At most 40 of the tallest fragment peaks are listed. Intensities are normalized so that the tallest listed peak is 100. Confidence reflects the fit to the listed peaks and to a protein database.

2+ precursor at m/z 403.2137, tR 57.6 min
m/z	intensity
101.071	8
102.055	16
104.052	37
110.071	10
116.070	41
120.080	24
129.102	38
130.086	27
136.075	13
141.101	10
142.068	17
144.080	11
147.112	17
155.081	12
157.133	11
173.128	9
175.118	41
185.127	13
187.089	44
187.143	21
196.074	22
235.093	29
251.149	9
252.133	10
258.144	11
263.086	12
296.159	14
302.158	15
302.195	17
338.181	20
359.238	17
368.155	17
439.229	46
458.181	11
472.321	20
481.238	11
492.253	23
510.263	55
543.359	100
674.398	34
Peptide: (pyro)-QALATYR
P(correct): 95%
Modifications: cyclisation to pyroglutamate on the N-terminus
Molecular formula: C36H56N10O11
Error: -0.2 ppm
Share of listed intensity explained: 25%
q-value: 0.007
Species: Blautia producta
Measured neutral mass: 804.413 Da
Residues whose order the peaks leave open: Q1-L3
Fragment matches: y1 175.12, y2 338.18, y3 439.23, y4 510.26, b3 296.16, y4-H2O 492.25, a2 155.08, imm(Q) 101.07, imm(Y) 136.08

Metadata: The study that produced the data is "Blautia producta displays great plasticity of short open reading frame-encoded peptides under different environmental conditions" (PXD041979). The sample originates from Blautia producta ATCC 27340 = DSM 2950. Conditions of this sample: strain: DSM 2950; genome: CP039126; material: cells; time: exponential phase; medium: YCFA; extract: low-molecular-weight fraction, basic depletion (ACN/TEAB). The sample was digested using trypsin. Fragmentation: HCD.